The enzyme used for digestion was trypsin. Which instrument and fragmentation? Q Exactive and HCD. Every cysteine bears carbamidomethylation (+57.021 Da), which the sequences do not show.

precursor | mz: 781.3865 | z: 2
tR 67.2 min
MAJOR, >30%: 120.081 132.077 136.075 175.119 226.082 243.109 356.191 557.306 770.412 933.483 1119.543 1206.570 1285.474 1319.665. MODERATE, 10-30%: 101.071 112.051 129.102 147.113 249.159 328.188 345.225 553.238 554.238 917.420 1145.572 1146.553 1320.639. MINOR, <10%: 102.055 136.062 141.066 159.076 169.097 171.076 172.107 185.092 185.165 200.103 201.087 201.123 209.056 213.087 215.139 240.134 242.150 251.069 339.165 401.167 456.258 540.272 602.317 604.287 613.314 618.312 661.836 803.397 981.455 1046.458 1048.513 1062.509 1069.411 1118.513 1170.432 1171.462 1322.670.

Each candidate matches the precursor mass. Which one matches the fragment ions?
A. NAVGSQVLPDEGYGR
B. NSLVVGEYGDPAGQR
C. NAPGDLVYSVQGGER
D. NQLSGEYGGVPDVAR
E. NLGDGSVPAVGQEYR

D.

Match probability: 0.99
Matched peaks: {"101.071": "Imm-Q", "102.055": "Imm-E", "136.075": "Imm-Y", "175.119": "y1", "185.092": "int(PD-CO)", "201.123": "int(LS)", "213.087": "int(PD)", "226.082": "b2-NH3", "242.150": "int(QL)", "243.109": "b2", "339.165": "b3-NH3", "345.225": "y3", "356.191": "b3", "540.272": "y5-NH3", "557.306": "y5", "770.412": "y8", "933.483": "y9", "1062.509": "y10", "1119.543": "y11", "1206.570": "y12", "1319.665": "y13"}